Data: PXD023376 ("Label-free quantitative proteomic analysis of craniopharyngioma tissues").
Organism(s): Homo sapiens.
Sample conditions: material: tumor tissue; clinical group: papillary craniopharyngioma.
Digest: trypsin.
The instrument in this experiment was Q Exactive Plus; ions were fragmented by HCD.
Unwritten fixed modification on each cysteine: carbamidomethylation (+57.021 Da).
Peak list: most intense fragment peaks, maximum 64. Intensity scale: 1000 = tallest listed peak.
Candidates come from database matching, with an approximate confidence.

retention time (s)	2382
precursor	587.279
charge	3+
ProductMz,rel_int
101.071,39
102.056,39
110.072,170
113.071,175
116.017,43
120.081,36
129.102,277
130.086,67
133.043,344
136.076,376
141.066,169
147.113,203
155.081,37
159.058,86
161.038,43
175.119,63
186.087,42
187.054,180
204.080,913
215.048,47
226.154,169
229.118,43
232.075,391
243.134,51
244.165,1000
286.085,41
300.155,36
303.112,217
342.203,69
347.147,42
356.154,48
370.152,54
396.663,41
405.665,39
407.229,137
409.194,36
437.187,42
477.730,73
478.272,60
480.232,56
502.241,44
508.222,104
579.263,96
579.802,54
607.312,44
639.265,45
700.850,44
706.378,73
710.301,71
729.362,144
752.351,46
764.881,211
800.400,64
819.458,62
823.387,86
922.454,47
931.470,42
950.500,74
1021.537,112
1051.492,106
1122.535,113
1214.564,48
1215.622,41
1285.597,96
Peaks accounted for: [(101.071, "Imm-Q"), (102.056, "Imm-E"), (110.072, "Imm-H"), (129.102, "y1-H2O"), (130.086, "y1-NH3"), (133.043, "a1"), (136.076, "Imm-Y"), (147.113, "y1"), (186.087, "int(GQ)"), (204.080, "a2"), (226.154, "y2-H2O"), (229.118, "int(VE)"), (232.075, "b2"), (244.165, "y2"), (300.155, "int(VEA)"), (303.112, "b3"), (342.203, "int(IVE)"), (370.152, "b8++"), (396.663, "b9-H2O++"), (405.665, "b9++"), (407.229, "y3"), (579.802, "y10++"), (607.312, "y5"), (700.850, "y13++"), (706.378, "y6"), (729.362, "y14++"), (764.881, "y15++"), (800.400, "y16++"), (819.458, "y7"), (950.500, "y8"), (1021.537, "y9"), (1215.622, "y11")]
Ranked matches:
1. CAAGGQGHAMIVEAYPK [0.99]
Modifications: only the fixed ones; Monoisotopic mass: 1758.8182 Da; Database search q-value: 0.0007; Observed mass: 1758.815 Da; Peptide ends: one end was not made by the enzyme; Residues the ladder does not order: G5-Q6, E13-A14